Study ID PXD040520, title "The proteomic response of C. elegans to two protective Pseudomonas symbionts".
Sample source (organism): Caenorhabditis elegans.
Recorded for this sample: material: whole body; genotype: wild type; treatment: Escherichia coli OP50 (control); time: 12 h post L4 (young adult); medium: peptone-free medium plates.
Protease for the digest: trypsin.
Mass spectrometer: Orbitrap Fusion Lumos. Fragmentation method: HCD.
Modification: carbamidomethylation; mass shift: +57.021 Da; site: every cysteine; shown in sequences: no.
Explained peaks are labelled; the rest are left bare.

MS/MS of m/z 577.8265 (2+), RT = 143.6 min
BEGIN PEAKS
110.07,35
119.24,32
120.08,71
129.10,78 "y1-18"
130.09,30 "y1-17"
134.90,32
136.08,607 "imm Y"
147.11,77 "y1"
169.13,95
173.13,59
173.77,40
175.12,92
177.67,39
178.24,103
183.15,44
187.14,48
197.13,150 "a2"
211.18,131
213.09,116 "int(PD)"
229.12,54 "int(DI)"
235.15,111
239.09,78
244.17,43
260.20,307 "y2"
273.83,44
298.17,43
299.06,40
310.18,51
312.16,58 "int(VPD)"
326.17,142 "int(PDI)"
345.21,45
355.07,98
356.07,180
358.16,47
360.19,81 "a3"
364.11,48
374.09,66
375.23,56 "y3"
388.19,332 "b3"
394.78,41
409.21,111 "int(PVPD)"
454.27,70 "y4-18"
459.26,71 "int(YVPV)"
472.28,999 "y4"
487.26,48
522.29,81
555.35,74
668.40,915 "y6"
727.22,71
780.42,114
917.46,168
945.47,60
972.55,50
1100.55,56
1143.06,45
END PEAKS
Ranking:
  (-17.03)-QIYVPVPDIK	0.99
Modifications: cyclisation to pyroglutamate on the N-terminus; Matched intensity: 63%; Cleavages seen: 6 of 9; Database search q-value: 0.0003; Taxon: Caenorhabditis elegans; Residues whose order the peaks leave open: Q1-Y3, P5-V6